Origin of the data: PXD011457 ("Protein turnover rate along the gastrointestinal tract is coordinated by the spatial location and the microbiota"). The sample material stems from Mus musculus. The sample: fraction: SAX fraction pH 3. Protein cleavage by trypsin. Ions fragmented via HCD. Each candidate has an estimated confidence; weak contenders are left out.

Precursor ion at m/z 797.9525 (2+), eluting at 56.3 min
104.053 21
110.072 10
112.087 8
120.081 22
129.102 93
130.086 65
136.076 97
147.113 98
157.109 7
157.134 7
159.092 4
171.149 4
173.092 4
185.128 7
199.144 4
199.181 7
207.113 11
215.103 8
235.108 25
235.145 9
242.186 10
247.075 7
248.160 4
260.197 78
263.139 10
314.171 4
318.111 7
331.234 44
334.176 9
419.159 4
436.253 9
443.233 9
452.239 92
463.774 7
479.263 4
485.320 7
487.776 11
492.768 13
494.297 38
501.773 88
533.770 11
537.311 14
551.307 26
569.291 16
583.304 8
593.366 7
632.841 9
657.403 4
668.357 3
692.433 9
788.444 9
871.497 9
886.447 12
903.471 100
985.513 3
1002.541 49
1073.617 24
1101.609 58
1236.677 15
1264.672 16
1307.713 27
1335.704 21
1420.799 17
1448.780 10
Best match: RKTVTAMDVVYALK [very strong, 99%]
Mods: none | Error: -0.5 ppm | Bonds covered: 9 of 13 | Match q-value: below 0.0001 | Measured neutral mass: 1593.890 Da | Order taken from the database: R1-V4, T5-A6
Peak annotations:
- imm. M, 104.053
- imm. R-NH3, 112.087
- y1-H2O, 129.102
- y1-NH3, 130.086
- imm. Y, 136.076
- y1, 147.113
- int. AL-CO, 157.134
- int. VV-CO, 171.149
- int. TA, 173.092
- int. AL, 185.128
- int. VV, 199.144
- int. YA-CO, 207.113
- int. DV, 215.103
- int. YA, 235.108
- int. VY-CO, 235.145
- y2-H2O, 242.186
- int. MD, 247.075
- y2, 260.197
- int. VY, 263.139
- int. DVV, 314.171
- int. AMD, 318.111
- y3, 331.234
- int. VYA, 334.176
- int. TAMD, 419.159
- b8-H2O 2+, 443.233
- b8 2+, 452.239
- b4, 485.320
- b9-H2O 2+, 492.768
- y4, 494.297
- b9 2+, 501.773
- b10 2+, 551.307
- y5, 593.366
- b11 2+, 632.841
- b6, 657.403
- b12 2+, 668.357
- y6, 692.433
- b7, 788.444
- b8-NH3, 886.447
- b8, 903.471
- b9-NH3, 985.513
- b9, 1002.541
- a10, 1073.617
- b10, 1101.609
- a11, 1236.677
- b11, 1264.672
- a12, 1307.713
- b12, 1335.704
- y13-H2O, 1420.799
- b13, 1448.780